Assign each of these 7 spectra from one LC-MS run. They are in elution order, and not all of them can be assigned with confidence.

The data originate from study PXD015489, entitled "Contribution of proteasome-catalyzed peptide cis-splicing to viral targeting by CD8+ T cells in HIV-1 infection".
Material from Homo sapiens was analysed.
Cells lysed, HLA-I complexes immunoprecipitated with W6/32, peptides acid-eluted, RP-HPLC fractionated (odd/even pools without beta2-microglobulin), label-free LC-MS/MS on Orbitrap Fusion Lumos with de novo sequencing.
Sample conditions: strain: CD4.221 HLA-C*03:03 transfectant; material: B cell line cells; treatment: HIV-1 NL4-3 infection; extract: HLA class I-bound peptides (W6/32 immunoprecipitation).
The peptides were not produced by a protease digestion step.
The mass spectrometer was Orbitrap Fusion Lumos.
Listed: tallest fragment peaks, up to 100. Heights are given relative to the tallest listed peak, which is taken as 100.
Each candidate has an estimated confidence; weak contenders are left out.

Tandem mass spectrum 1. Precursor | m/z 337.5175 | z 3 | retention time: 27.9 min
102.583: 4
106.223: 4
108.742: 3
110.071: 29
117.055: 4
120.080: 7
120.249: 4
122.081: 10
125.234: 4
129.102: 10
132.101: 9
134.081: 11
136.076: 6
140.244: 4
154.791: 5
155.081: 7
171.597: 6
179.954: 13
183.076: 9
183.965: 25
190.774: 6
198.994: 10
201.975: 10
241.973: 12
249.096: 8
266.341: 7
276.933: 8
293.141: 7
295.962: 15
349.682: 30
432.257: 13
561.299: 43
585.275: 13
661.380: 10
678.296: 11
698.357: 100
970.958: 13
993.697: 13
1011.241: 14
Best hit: LAQHERGSL
Probability correct: 0.95
Modified residues: none | Intensity explained: 44% | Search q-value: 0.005 | Source protein: Catenin delta-1 (CTNND1, O60716) | Observed mass: 1009.531 Da
Fragment ions: 132.101 is y1, 432.257 is y4, 561.299 is y5, 698.357 is y6, 349.682 is y6++, 110.071 is Imm-H

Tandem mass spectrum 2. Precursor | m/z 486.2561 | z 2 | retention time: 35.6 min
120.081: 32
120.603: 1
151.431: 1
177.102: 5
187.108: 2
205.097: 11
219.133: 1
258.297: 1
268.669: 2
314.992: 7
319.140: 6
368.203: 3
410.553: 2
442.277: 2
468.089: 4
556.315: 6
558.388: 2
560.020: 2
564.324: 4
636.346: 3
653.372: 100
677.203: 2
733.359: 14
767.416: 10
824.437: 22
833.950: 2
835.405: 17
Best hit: FGNPNRPVA
Probability correct: 0.95
Modified residues: none | Intensity explained: 77% | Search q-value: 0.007 | Source protein: 18S rRNA aminocarboxypropyltransferase (TSR3, Q9UJK0) | Observed mass: 970.498 Da
Fragment ions: 442.277 is y4, 556.315 is y5, 653.372 is y6, 767.416 is y7, 824.437 is y8, 205.097 is b2, 319.140 is b3, 636.346 is y6-NH3, 177.102 is a2, 368.203 is PNR internal, 564.324 is PNRPV internal, 120.081 is Imm-F

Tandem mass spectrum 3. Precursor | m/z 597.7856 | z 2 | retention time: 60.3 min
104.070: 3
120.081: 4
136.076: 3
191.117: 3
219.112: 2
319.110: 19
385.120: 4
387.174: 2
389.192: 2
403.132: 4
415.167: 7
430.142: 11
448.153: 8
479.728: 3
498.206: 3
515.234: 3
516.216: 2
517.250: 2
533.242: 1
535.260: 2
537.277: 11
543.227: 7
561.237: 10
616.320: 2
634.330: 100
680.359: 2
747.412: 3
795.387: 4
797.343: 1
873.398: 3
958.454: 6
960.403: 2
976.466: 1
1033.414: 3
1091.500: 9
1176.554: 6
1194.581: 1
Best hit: none found
Observed mass: 1193.557 Da

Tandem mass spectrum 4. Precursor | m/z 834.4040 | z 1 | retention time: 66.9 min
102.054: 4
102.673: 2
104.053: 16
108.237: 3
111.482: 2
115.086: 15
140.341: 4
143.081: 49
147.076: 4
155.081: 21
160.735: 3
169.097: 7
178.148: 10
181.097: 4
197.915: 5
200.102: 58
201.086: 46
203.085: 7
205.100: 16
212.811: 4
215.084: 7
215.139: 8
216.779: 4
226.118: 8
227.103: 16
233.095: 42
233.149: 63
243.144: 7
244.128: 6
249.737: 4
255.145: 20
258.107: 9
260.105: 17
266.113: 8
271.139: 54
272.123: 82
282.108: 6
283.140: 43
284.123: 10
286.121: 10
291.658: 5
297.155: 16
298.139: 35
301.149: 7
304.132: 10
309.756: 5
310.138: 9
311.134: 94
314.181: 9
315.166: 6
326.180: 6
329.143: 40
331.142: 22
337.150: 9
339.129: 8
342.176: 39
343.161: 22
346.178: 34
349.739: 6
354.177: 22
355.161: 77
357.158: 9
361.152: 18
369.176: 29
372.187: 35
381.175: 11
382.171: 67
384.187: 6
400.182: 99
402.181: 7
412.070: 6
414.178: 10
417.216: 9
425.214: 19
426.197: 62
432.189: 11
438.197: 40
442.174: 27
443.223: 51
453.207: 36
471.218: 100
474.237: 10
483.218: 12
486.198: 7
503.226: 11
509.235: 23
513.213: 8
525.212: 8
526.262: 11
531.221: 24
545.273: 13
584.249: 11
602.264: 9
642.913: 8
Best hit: AAEAGAMTL
Probability correct: 0.95
Modified residues: none | Intensity explained: 47% | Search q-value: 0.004 | Source protein: Solute carrier family 25 member 32 (SLC25A32, Q9H2D1) | Observed mass: 833.397 Da
Fragment ions: 233.149 is y2, 143.081 is b2, 272.123 is b3, 343.161 is b4, 400.182 is b5, 471.218 is b6, 602.264 is b7, 215.139 is y2-H2O, 346.178 is y3-H2O, 417.216 is y4-H2O, 474.237 is y5-H2O, 545.273 is y6-H2O, 382.171 is b5-H2O, 453.207 is b6-H2O, 584.249 is b7-H2O, 115.086 is a2, 244.128 is a3, 315.166 is a4, 372.187 is a5, 443.223 is a6, 200.102 is AGA internal, 258.107 is EAG internal, 260.105 is GAM internal, 286.121 is AMT-H2O internal, 304.132 is AMT internal, 329.143 is AEAG internal, 331.142 is AGAM internal, 361.152 is GAMT internal, 102.054 is Imm-E, 104.053 is Imm-M

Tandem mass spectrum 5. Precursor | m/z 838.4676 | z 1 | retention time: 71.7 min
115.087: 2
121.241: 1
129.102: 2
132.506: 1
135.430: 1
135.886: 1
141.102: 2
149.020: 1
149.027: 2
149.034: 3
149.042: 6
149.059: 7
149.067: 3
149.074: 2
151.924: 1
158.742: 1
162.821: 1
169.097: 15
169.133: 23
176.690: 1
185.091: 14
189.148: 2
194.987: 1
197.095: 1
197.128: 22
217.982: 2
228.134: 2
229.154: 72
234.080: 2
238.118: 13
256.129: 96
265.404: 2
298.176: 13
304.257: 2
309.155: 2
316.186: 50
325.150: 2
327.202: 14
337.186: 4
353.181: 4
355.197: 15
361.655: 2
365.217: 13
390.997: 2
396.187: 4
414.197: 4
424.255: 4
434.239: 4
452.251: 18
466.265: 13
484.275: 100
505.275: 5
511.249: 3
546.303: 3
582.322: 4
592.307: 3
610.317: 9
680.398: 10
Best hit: SAPVPASPL
Probability correct: 0.98
Modified residues: none | Intensity explained: 86% | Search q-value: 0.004 | Source protein: Protein PRRC2C (PRRC2C, Q9Y520) | Observed mass: 837.460 Da
Fragment ions: 229.154 is y2, 316.186 is y3, 484.275 is y5, 680.398 is y7, 256.129 is b3, 355.197 is b4, 452.251 is b5, 610.317 is b7, 298.176 is y3-H2O, 466.265 is y5-H2O, 337.186 is b4-H2O, 434.239 is b5-H2O, 505.275 is b6-H2O, 592.307 is b7-H2O, 228.134 is a3, 327.202 is a4, 424.255 is a5, 582.322 is a7, 141.102 is AP-CO internal, 169.097 is AP internal, 169.133 is PV-CO internal, 185.091 is SP internal, 197.128 is PV internal, 353.181 is PASP internal, 365.217 is APVP internal

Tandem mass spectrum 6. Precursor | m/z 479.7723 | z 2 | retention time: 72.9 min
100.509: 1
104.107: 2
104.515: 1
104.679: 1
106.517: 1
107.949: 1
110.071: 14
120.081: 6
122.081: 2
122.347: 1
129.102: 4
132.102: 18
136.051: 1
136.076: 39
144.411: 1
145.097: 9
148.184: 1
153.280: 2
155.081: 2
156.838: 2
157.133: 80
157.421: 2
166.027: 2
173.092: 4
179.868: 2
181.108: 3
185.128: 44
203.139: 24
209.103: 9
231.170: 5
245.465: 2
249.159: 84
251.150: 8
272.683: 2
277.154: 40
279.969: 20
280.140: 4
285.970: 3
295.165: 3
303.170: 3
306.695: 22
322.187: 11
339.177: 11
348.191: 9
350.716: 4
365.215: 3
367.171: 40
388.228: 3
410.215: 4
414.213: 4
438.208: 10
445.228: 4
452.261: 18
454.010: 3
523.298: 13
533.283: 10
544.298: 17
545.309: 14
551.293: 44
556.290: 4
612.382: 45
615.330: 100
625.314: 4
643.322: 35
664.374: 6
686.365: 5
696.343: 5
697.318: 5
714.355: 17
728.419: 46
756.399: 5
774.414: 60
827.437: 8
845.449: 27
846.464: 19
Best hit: LASAAHLYL
Probability correct: 0.90
Modified residues: none | Intensity explained: 44% | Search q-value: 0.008 | Source protein: Chondroitin sulfate synthase 2 (CHPF, Q8IZ52) | Observed mass: 957.530 Da
Fragment ions: 132.102 is y1, 295.165 is y2, 545.309 is y4, 774.414 is y7, 845.449 is y8, 185.128 is b2, 551.293 is b6, 664.374 is b7, 827.437 is b8, 277.154 is y2-H2O, 756.399 is y7-H2O, 533.283 is b6-H2O, 157.133 is a2, 523.298 is a6, 280.140 is AAH internal, 322.187 is AHL internal, 367.171 is SAAH internal, 414.213 is HLY internal, 110.071 is Imm-H, 136.076 is Imm-Y

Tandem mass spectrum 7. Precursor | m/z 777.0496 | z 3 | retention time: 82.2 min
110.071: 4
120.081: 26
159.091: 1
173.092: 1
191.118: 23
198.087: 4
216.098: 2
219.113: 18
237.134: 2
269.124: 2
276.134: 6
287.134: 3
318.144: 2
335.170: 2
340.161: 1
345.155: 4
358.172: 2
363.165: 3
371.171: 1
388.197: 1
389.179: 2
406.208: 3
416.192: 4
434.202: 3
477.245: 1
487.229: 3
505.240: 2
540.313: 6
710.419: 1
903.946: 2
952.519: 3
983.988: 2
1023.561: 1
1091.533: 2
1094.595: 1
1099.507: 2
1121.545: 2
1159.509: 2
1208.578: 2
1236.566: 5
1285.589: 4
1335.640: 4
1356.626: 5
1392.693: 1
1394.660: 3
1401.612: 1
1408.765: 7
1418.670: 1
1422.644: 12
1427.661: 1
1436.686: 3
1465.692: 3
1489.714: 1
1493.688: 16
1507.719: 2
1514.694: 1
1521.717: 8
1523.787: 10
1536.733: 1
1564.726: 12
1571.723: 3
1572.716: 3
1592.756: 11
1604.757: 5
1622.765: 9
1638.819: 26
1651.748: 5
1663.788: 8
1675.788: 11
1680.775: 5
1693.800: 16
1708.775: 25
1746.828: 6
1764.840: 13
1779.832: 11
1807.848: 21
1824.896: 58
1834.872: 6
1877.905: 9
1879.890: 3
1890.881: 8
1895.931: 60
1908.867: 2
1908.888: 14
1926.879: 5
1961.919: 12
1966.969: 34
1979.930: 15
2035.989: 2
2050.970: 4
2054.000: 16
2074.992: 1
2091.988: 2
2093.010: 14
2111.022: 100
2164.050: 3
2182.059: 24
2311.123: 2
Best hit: FAGSAAWDDSARAAGGQGLHVTAL
Probability correct: 0.99
Modified residues: none | Intensity explained: 59% | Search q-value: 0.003 | Source protein: Protein tyrosine phosphatase receptor type C-associated protein (PTPRCAP, Q14761) | Observed mass: 2328.127 Da
Fragment ions: 540.313 is y5, 710.419 is y7, 952.519 is y10, 1023.561 is y11, 1094.595 is y12, 1408.765 is y15, 1523.787 is y16, 1638.819 is y17, 1824.896 is y18, 1895.931 is y19, 1966.969 is y20, 983.988 is y20++, 2054.000 is y21, 2111.022 is y22, 2182.059 is y23, 1091.533 is y23++, 219.113 is b2, 276.134 is b3, 363.165 is b4, 434.202 is b5, 505.240 is b6, 1926.879 is b20, 903.946 is y18-H2O++, 2035.989 is y21-H2O, 2093.010 is y22-H2O, 2164.050 is y23-H2O, 345.155 is b4-H2O, 416.192 is b5-H2O, 487.229 is b6-H2O, 1908.867 is b20-H2O, 191.118 is a2, 335.170 is a4, 406.208 is a5, 477.245 is a6, 173.092 is TA internal, 198.087 is AGS-H2O internal, 216.098 is AGS internal, 237.134 is HV internal, 287.134 is AGSA internal, 110.071 is Imm-H, 120.081 is Imm-F, 159.091 is Imm-W